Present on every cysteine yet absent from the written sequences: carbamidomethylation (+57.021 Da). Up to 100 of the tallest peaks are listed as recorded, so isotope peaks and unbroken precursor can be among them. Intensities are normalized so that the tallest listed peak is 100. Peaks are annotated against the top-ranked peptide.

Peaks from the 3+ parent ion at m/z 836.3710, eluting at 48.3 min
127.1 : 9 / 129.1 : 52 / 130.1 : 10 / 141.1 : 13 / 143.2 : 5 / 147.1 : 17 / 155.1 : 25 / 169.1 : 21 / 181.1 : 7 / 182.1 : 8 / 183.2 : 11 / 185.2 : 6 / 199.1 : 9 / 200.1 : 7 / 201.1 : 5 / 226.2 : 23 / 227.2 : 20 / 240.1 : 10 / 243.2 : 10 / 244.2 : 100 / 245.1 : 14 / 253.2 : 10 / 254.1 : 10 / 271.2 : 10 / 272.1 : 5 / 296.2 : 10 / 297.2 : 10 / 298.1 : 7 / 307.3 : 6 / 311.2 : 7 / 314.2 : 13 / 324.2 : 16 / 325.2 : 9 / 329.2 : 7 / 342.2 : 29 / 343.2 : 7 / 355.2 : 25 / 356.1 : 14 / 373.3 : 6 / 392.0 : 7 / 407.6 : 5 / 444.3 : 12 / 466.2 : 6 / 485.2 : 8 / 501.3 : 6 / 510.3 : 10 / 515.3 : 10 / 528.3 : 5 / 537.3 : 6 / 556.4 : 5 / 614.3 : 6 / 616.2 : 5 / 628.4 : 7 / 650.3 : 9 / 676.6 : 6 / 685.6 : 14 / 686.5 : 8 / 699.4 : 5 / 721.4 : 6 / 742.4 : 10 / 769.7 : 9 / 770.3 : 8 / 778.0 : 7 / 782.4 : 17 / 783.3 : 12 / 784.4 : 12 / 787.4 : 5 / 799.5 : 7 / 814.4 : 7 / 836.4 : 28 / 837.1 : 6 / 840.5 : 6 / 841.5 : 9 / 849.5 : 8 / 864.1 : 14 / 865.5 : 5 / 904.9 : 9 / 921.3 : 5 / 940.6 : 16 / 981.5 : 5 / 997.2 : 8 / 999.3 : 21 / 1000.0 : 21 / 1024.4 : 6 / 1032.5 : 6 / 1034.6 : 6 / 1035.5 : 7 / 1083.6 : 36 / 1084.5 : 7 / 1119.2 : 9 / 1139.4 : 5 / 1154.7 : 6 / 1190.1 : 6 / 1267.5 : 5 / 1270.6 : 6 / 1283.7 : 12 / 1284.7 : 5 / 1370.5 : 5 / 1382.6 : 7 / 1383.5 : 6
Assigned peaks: 129.1 (y1-H2O), 147.1 (y1), 182.1 (b2-H2O), 183.2 (b2-NH3), 226.2 (y2-H2O), 243.2 (a3), 244.2 (y2), 253.2 (b3-H2O), 254.1 (b3-NH3), 271.2 (b3), 314.2 (a4), 324.2 (b4-H2O), 342.2 (b4), 355.2 (y3-H2O), 373.3 (y3), 444.3 (y4), 510.3 (b6), 515.3 (y5), 628.4 (y6), 685.6 (b13^2), 699.4 (y7), 865.5 (b9), 904.9 (b16^2), 940.6 (b17^2), 997.2 (b18^2), 999.3 (y17^2), 1032.5 (b19^2), 1083.6 (y19^2), 1119.2 (y20^2), 1154.7 (y21^2), 1190.1 (y22^2), 1267.5 (y11), 1382.6 (y12), 1383.5 (y12+i)
Likeliest peptide: KAAAPAPEEEMDECEQALAAEPK, carrying a sodium ion in place of a proton (+21.982 Da) at an undetermined site [highly likely, 90%]
Source protein: Elongation factor 1-gamma (EEF1G, P26641)
Protein's organism: Homo sapiens
Measured neutral mass: 2506.091 Da

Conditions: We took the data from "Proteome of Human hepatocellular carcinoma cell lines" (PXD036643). The sample derives from Homo sapiens. Cells lysed in T-PER with sonication, FASP trypsin digestion, high-pH reversed-phase tip fractionation into six fractions; nanoLC C18 80-min gradient on Orbitrap Fusion Lumos, DDA with HCD and ion-trap MS2. Sample details: run type: fraction series; strain: HCCLM3; material: cultured cells; health: hepatocellular carcinoma; medium: DMEM with 10% fetal bovine serum; extract: whole-cell lysate tryptic peptides, high-pH reversed-phase fractionated; fraction: 1. The proteins had been digested by trypsin. The experiment used HCD for fragmentation. Fragment m/z values are accurate only to about 0.5.